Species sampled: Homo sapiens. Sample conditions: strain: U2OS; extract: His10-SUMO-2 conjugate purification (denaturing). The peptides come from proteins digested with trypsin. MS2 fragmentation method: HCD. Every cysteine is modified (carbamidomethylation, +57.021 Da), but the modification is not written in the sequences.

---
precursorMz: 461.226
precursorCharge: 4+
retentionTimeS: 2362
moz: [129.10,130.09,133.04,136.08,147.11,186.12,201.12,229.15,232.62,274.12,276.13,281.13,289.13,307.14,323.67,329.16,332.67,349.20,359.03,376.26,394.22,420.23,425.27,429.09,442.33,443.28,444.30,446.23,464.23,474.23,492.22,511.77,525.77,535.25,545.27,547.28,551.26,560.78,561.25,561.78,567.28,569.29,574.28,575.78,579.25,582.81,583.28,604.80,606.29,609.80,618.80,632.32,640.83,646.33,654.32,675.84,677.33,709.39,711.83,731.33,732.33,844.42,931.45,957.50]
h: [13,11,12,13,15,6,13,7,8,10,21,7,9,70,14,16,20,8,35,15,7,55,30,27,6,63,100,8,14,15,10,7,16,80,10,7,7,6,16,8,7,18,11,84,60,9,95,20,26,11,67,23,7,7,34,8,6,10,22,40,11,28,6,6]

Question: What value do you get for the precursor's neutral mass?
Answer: By the relation M = (m/z − 1.00728) × 4, M is 1840.875 Da.

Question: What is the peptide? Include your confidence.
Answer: {"N(+0.98)GRYSISRTEAADLCK": 0.99}

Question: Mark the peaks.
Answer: y1 = 147.11 | y2 = 307.14 | y3 = 420.23 | y4 = 535.25 | y5 = 606.29 | y6 = 677.33 | y10^2 = 575.78 | y11^2 = 632.32 | y12^2 = 675.84 | b3 = 329.16 | b4 = 492.22 | b5 = 579.25 | b10^2 = 583.28 | b11^2 = 618.80 | b12^2 = 654.32 | b13^2 = 711.83 | y1-H2O = 129.10 | y1-NH3 = 130.09 | y2-H2O = 289.13 | b5-H2O^2 = 281.13 | b10-H2O^2 = 574.28 | b11-H2O^2 = 609.80 | a4 = 464.23 | a5 = 551.26 | int SI = 201.12 | int LC = 274.12 | int SRTE = 474.23 | imm(C(cam)) = 133.04 | imm(Y) = 136.08

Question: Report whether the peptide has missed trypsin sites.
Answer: The number of missed sites is 2: after R3 and R8.

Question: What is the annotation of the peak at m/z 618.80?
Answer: mz=618.80; ion=b11^2; description=the first 11 residues (NGRYSISRTEA), charge 2+

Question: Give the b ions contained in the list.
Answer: b3, b4, b5, b10, b11, b12 and b13.